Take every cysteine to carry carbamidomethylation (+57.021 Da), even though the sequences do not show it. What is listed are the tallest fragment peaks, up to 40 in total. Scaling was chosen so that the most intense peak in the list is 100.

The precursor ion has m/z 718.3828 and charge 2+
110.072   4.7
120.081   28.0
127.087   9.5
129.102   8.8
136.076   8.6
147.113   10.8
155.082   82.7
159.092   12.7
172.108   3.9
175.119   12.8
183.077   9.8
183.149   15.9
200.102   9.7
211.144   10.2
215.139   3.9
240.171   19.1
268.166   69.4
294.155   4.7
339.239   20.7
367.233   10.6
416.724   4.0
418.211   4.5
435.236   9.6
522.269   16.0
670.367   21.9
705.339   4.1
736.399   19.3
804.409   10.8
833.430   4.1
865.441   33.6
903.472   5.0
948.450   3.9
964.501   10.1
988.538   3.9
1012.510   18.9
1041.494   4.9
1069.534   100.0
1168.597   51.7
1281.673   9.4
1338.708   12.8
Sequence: PGIVGFETLSPYR
Certainty: very strong, 99%
Mods: none; Calculated monoisotopic mass: 1434.7507 Da; Mass error: +0.2 ppm; Intensity explained: 77%; Bonds covered: 10 of 12; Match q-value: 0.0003; Precursor neutral mass: 1434.751 Da; Order not shown by the fragments: T8-L9, P11-Y12
Peak annotations: 175.119 y1 | 435.236 y3 | 522.269 y4 | 736.399 y6 | 865.441 y7 | 1012.510 y8 | 1069.534 y9 | 1168.597 y10 | 1281.673 y11 | 1338.708 y12 | 155.082 b2 | 268.166 b3 | 367.233 b4 | 418.211 y3-NH3 | 127.087 a2 | 240.171 a3 | 339.239 a4 | 215.139 int(TL) | 120.081 immonium F | 136.076 immonium Y

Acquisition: The sample was taken from Drosophila melanogaster. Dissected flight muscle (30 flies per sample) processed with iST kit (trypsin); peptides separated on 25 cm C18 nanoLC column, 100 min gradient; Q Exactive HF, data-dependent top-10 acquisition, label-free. Experimental condition: material: flight muscle. Peptides were produced with trypsin as the protease. Instrument: Q Exactive HF, HCD.